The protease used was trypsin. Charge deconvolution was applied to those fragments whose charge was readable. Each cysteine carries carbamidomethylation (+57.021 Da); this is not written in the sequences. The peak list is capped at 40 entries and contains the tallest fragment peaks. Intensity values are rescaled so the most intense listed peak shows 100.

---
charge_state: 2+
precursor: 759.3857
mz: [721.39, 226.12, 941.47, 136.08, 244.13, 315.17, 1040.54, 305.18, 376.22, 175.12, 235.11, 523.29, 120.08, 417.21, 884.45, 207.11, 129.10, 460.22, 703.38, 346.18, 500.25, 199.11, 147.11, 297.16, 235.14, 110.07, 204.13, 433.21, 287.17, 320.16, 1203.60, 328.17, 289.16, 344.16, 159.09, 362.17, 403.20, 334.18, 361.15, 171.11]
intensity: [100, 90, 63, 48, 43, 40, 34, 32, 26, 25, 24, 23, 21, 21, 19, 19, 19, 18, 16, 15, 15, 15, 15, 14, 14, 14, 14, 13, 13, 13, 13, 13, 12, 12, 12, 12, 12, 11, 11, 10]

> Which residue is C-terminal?
The residue is lysine (K).

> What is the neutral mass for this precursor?
1516.757 Da, where the mass equals 2 times (m/z − 1.00728).

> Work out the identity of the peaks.
y1: 147.11
y2: 204.13
y3: 305.18
y4: 376.22
y5: 523.29
y7: 721.39
y8: 884.45
y9: 941.47
y10: 1040.54
y11: 1203.60
b3: 244.13
b4: 315.17
y1-H2O: 129.10
y3-H2O: 287.17
y7-H2O: 703.38
b3-H2O: 226.12
b4-H2O: 297.16
b5-H2O: 460.22
VA internal: 171.11
PT internal: 199.11
AY-CO internal: 207.11
AY internal: 235.11
YVG internal: 320.16
PTF-H2O internal: 328.17
VAY internal: 334.18
YPT-H2O internal: 344.16
PTF internal: 346.18
YPT internal: 362.17
VGYP internal: 417.21
Imm-F: 120.08
Imm-Y: 136.08

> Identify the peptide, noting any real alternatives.
GSVAYVGYPTFATGK
P(correct): 99%
Competing matches: n/a

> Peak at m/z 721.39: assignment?
m/z: 721.39 | Ion: y7 | Description: the last 7 residues (PTFATGK), charge 1+

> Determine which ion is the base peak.
m/z 721.39 is assigned as y7, that is, the last 7 residues (PTFATGK), charge 1+.

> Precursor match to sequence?
Referenced to the computed m/z of 759.3854, the error is +0.4 ppm.